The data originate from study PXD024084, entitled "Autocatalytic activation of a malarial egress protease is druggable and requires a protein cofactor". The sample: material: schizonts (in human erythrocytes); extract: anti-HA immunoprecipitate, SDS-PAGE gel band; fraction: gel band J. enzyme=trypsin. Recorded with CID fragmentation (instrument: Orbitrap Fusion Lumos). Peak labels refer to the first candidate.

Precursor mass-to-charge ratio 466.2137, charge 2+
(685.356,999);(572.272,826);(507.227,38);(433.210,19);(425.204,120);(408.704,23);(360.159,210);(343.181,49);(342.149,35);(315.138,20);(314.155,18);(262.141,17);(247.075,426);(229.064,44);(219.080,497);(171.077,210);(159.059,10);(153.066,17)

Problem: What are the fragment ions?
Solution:
685.356  y5
572.272  y4
219.080  a2
247.075  b2
360.159  b3
425.204  y3
343.181  y5++
229.064  b2-H2O
507.227  b4
342.149  b3-H2O
408.704  y6++
262.141  y2

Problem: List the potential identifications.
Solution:
#1 DMIFYDK (99%)

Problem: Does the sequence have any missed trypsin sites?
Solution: None.